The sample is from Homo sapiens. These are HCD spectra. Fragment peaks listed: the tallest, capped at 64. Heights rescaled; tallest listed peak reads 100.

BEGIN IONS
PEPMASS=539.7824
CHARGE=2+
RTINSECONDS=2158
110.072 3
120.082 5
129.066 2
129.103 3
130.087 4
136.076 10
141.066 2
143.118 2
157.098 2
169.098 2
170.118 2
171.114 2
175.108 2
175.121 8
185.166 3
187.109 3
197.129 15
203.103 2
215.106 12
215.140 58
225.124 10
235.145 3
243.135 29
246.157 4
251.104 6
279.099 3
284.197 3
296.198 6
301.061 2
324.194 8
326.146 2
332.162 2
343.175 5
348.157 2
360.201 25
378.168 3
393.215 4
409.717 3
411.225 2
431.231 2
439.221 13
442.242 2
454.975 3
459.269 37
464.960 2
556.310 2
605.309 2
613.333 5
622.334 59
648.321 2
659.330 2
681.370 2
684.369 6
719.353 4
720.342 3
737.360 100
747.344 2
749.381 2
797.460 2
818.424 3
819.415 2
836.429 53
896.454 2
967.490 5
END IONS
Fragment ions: {"175.121": "y1 +R", "246.157": "y2 +A", "360.201": "y3 +N", "459.269": "y4 +V", "622.334": "y5 +Y", "737.360": "y6 +D", "836.429": "y7 +V", "243.135": "b2 +EL", "343.175": "y3-NH3", "442.242": "y4-NH3", "605.309": "y5-NH3", "818.424": "y7-H2O", "409.717": "y7-H2O^2+", "225.124": "b2-H2O", "324.194": "b3-H2O", "439.221": "b4-H2O", "215.140": "a2", "187.109": "VD-CO internal", "215.106": "VD internal", "251.104": "DY-CO internal", "279.099": "DY internal", "378.168": "VDY internal", "136.076": "immonium Y"}
Plausible peptides: {"ELVDYVNAR": "very strong, 99%"}
Mods: none | Share of listed intensity explained: 79% | Bonds covered: 7 of 8 | Protein: Tyrosine-protein phosphatase non-receptor type 9 (PTPN9, P43378) | Order taken from the database: E1-L2